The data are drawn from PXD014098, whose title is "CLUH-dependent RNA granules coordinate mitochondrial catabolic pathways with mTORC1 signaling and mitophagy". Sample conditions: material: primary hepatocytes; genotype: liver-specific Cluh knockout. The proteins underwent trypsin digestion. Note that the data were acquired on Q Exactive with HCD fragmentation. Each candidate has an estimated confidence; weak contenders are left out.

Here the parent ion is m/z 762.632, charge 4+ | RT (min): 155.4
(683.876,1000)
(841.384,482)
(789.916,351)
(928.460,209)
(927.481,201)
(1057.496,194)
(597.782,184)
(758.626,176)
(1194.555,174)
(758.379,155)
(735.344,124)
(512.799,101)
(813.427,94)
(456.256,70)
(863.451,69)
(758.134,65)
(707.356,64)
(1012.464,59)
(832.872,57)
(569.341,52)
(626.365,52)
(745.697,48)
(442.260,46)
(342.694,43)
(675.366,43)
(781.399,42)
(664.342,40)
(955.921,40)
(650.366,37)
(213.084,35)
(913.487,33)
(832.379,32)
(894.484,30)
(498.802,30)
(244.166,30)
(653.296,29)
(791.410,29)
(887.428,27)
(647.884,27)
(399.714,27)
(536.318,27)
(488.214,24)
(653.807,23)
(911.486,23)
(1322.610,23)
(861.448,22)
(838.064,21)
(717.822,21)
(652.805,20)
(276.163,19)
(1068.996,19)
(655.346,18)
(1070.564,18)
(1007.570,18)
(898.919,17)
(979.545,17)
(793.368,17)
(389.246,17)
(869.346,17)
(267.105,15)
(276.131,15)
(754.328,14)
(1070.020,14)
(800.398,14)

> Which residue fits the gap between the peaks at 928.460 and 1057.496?
The residue matching the gap of 129.036 is glutamate (E), residue mass 129.043.

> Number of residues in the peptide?
Residue count: 24.

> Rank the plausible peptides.
RREIENLILNDPDFQHEDYNFLTR (0.99)

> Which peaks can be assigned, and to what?
342.694 b5^2, 399.714 b6^2, 456.256 b7^2, 488.214 internal PDFQ, 512.799 b8^2, 536.318 y4, 569.341 b9^2, 597.782 y9^2, 626.365 b10^2, 650.366 y5, 652.805 y10-H2O^2, 653.296 y10-NH3^2, 664.342 b16^3, 675.366 b11-NH3^2, 683.876 b11^2, 707.356 b17^3, 735.344 y11^2, 745.697 b18^3, 758.134 prec-H2O^4, 758.379 prec-NH3^4, 758.626 prec-NH3^4 13C, 781.399 b6-NH3, 789.916 b13^2, 813.427 y6, 832.379 y13-H2O^2, 832.872 y13-NH3^2, 838.064 b20^3, 841.384 y13^2, 863.451 b14^2, 894.484 b7-NH3, 927.481 b15^2, 928.460 y7, 955.921 y15^2, 1007.570 b8-NH3, 1012.464 y16^2, 1057.496 y8, 1068.996 y17^2, 1194.555 y9, 1322.610 y10